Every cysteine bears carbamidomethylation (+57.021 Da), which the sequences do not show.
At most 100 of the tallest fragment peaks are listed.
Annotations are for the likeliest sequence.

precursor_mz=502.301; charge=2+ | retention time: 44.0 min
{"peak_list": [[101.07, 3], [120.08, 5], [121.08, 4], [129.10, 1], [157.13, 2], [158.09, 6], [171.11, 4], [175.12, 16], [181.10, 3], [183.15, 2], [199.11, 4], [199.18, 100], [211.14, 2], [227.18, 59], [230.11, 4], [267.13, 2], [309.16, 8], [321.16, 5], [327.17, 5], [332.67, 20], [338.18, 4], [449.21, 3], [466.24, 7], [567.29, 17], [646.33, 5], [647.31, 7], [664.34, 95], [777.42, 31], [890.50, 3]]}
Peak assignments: 101.07 is imm(Q) | 158.09 is y1-NH3 | 171.11 is int(PT-CO) | 175.12 is y1 | 181.10 is int(PT-H2O) | 183.15 is int(IP-CO) | 199.11 is int(PT) | 199.18 is a2 | 211.14 is int(IP) | 227.18 is b2 | 230.11 is int(TQ) | 309.16 is int(PTQ-H2O) | 321.16 is y2-NH3 | 327.17 is int(PTQ) | 332.67 is y5++ | 338.18 is y2 | 449.21 is y3-NH3 | 466.24 is y3 | 567.29 is y4 | 646.33 is y5-H2O | 647.31 is y5-NH3 | 664.34 is y5 | 777.42 is y6 | 890.50 is y7
Hits:
1. LIIPTQYR 99%
Molecular formula: C47H78N12O12 | Calculated monoisotopic mass: 1002.5862 Da | Backbone bonds with an ion: 7 of 7 | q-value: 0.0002 | Source protein: Zn-dependent hydrolase (Synpcc7942_0399, Q31R88) | Position in protein: 193-200 | Taxon: Synechococcus elongatus | Observed mass: 1002.587 Da | Residues whose order the peaks leave open: none

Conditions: Organism(s): Synechococcus elongatus PCC 7942 = FACHB-805. Sample conditions: strain: PCC 7942; material: isolated thylakoid membranes; genotype: wild type; medium: BG11; treatment: growth light (40 µmol photons m-2 s-1); time: 14 days. enzyme=trypsin. Acquired on Q Exactive.